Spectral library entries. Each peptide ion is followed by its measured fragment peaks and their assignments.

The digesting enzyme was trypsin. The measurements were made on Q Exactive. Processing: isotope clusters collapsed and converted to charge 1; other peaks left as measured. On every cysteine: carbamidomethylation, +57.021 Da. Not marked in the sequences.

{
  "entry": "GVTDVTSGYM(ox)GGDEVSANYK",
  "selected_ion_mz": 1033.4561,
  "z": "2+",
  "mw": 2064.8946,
  "mass_to_charge": [129.102, 130.086, 136.075, 147.113, 157.096, 171.076, 183.149, 187.107, 201.123, 211.143, 217.081, 240.134, 258.144, 271.128, 298.139, 310.174, 316.148, 355.159, 373.170, 407.191, 417.195, 424.219, 426.232, 427.216, 438.197, 444.245, 456.208, 472.237, 474.218, 495.252, 573.283, 582.285, 810.386, 982.438, 1039.466, 1040.453, 1187.507, 1429.595, 1493.583, 1594.632],
  "relInt": [950, 145, 275, 219, 864, 211, 126, 143, 223, 132, 521, 178, 345, 131, 166, 397, 352, 558, 931, 118, 175, 337, 127, 264, 152, 367, 137, 232, 188, 324, 163, 1000, 216, 125, 354, 135, 125, 136, 245, 163],
  "ion": ["a2", "y1-NH3", "imm Y", "y1", "b2", "", "", "int(VS)", "int(VT)", "", "int(TD)", "b3-H2O", "b3", "", "int(VTD-H2O)", "y2", "int(VTD)", "b4-H2O", "b4", "y3-NH3", "int(TDVT)", "y3", "", "", "", "a5", "", "b5", "", "y4", "b6", "y5", "y7", "y9", "y10", "", "", "", "", ""]
}
How sure: almost certain

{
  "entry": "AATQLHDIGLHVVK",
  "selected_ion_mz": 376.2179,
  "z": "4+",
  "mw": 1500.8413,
  "mass_to_charge": [100.076, 110.071, 115.087, 119.081, 120.080, 129.102, 130.086, 143.081, 143.118, 145.096, 147.112, 159.065, 166.060, 185.165, 195.076, 201.123, 212.102, 230.113, 237.135, 241.657, 246.181, 251.150, 253.093, 260.197, 271.188, 282.181, 308.170, 337.173, 366.176, 378.127, 449.233, 482.305, 508.269, 509.290, 536.282, 541.368, 637.316, 652.406, 880.516, 1130.669],
  "relInt": [79, 1000, 523, 190, 266, 310, 290, 177, 56, 57, 398, 68, 65, 127, 82, 120, 59, 141, 93, 108, 137, 121, 115, 89, 143, 86, 98, 142, 70, 128, 85, 58, 66, 116, 104, 156, 307, 134, 123, 61],
  "ion": ["", "imm H", "a2", "", "", "y1-H2O", "y1-NH3", "b2", "", "", "y1", "", "", "", "", "", "int(TQ-H2O)", "int(TQ)", "int(HV)", "y4^2", "y2", "int(LH)", "int(HD)", "", "", "", "int(GLH)", "", "int(LHD)", "", "", "y4", "", "y9^2", "", "", "", "y6", "y8", "y10"]
}
How sure: almost certain